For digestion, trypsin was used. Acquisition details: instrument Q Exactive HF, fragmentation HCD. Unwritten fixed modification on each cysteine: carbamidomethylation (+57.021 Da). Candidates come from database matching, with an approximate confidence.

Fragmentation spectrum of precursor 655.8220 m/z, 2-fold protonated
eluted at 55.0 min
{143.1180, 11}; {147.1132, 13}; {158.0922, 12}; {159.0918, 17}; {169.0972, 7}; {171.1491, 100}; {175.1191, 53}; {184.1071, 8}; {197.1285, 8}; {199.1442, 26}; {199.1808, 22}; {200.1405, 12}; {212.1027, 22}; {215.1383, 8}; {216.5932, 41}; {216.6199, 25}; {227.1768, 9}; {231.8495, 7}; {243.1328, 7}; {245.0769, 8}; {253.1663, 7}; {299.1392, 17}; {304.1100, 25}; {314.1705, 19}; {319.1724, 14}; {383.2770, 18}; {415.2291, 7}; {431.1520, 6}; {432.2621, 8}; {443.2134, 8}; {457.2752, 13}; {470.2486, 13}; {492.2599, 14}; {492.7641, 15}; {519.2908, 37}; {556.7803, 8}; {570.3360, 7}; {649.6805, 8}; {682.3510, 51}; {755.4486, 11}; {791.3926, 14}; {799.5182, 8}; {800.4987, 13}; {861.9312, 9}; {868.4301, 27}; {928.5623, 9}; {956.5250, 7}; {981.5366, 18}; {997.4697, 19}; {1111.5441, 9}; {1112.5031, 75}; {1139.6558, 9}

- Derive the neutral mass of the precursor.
  1309.629 Da, i.e. (m/z − 1.00728) × 2.

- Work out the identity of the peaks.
  175.1191  y1 +R
319.1724  y3 +SG
519.2908  y5 +SL
682.3510  y6 +Y
868.4301  y7 +W
997.4697  y8 +E
1112.5031  y9 +D
199.1442  b2 +VV
314.1705  b3 +D
443.2134  b4 +E
158.0922  y1-17
415.2291  y4-17
171.1491  a2
245.0769  int DE
159.0918  imm W

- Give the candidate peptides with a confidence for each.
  {"VVDEWYSLSGR": "near certain, 99%"}

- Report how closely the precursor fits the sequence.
  The theoretical value, m/z 655.8224, yields a relative error of -0.6 ppm.

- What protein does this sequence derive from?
  Toll-interacting protein (TOLLIP, Q2LGB5), residues 147 to 157.

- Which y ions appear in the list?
  y1, y3, y5, y6, y7, y8 and y9.

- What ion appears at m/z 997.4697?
  That's y8 at m/z 997.4697, in other words the last 8 residues (EWYSLSGR), charge 1+.